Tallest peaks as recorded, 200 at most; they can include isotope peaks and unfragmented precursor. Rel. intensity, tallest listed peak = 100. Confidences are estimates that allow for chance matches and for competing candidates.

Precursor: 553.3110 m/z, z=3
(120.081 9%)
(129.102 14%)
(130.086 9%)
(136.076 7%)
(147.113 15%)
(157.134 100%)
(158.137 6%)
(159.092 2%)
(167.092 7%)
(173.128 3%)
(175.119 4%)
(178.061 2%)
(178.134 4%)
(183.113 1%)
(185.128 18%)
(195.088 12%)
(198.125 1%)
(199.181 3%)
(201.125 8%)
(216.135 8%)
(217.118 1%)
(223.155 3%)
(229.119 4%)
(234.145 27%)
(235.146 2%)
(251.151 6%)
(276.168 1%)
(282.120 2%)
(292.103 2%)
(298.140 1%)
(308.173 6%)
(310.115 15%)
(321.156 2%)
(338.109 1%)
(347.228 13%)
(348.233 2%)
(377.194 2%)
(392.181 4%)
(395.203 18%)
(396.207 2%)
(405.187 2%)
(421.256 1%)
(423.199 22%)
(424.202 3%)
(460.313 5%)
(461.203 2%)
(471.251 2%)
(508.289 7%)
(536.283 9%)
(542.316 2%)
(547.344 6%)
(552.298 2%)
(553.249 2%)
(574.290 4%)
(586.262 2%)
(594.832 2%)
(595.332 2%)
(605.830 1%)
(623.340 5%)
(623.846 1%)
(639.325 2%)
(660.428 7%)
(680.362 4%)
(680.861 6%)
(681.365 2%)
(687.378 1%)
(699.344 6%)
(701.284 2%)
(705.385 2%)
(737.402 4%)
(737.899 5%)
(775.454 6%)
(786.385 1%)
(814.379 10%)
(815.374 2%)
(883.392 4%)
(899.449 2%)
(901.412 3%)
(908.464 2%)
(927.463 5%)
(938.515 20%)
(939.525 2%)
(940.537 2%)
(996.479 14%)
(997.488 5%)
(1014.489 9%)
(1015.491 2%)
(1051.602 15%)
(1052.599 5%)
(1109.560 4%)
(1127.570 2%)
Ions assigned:
147.113 → y1 +K
234.145 → y2 +S
347.228 → y3 +L
460.313 → y4 +L
547.344 → y5 +S
660.428 → y6 +L
775.454 → y7 +D
938.515 → y8 +Y
1051.602 → y9 +L
594.832 → y10²⁺ +H
623.340 → y11²⁺ +G
680.861 → y12²⁺ +D
737.402 → y13²⁺ +I
185.128 → b2 +AI
129.102 → y1-H2O
130.086 → y1-NH3
216.135 → y2-H2O
217.118 → y2-NH3
157.134 → a2
167.092 → internal GH-CO
173.128 → internal LS-CO
183.113 → internal LS-H2O
195.088 → internal GH
201.125 → internal LS
223.155 → internal HL-CO
229.119 → internal ID
251.151 → internal HL
308.173 → internal GHL
310.115 → internal DGH
392.181 → internal LYD
423.199 → internal IDGH
136.076 → immonium Y
158.137 → a2 M+1
235.146 → y2 M+1
348.233 → y3 M+1
424.202 → internal IDGH M+1
595.332 → y10²⁺ M+1
623.846 → y11²⁺ M+1
681.365 → y12²⁺ M+1
737.899 → y13²⁺ M+1
939.525 → y8 M+1
1052.599 → y9 M+1
Best hit: AIIDGHLYDLSLLSK
How sure: 99%
Alternatives: none in contention
Mods: none; Chemical formula: C76H124N18O23; Precursor mass error: +1.5 ppm; Bond coverage: 13 of 14; Residues whose order the peaks leave open: A1-I2

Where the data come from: Organism of origin: Dreissena polymorpha. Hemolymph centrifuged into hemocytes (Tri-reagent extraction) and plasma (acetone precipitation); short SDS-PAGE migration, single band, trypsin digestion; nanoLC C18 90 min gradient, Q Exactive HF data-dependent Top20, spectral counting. Digestion: trypsin. Instrument used: Q Exactive HF.